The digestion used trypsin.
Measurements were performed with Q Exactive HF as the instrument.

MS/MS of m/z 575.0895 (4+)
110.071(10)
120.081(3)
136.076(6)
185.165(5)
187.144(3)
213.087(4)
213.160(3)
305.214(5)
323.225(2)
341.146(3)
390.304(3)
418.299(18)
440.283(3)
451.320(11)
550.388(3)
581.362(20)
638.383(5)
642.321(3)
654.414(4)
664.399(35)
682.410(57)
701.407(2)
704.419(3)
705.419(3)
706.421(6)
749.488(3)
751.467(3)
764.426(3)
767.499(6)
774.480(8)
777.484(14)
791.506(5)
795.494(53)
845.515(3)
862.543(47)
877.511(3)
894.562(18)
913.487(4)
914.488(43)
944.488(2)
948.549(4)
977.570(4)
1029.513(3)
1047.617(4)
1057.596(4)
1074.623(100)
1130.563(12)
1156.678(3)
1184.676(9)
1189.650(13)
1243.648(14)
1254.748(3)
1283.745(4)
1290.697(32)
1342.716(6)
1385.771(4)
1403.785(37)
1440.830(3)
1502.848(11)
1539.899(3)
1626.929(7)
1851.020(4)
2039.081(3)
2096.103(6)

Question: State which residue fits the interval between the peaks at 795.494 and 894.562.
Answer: The residue mass of valine (V) is 99.068, which matches the gap of 99.068.

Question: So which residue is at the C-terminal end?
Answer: Residue: lysine (K).

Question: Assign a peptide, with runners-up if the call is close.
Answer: [+304.2071]-LYTLVLTDPDAPSRK[+304.2071] - confident

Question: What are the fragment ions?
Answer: 136.076 is immonium Y; 185.165 is int. LV-CO; 213.087 is int. DP; 213.160 is int. LV; 305.214 is cleaved tag; 390.304 is a1; 418.299 is b1; 451.320 is y1; 581.362 is b2; 654.414 is a3; 664.399 is b3-H2O; 682.410 is b3; 767.499 is a4; 774.480 is y4-NH3; 777.484 is b4-H2O; 791.506 is y4; 795.494 is b4; 845.515 is y5-NH3; 862.543 is y5; 894.562 is b5; 977.570 is y6; 1057.596 is y7-NH3; 1074.623 is y7; 1189.650 is y8; 1290.697 is y9; 1385.771 is y10-H2O; 1403.785 is y10; 1502.848 is y11

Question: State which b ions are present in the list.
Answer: b1, b2, b3, b4 and b5.

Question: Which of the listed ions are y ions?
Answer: y1, y4, y5, y6, y7, y8, y9, y10 and y11.

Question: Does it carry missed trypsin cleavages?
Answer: Yes, 1; the enzyme did not cut after R14.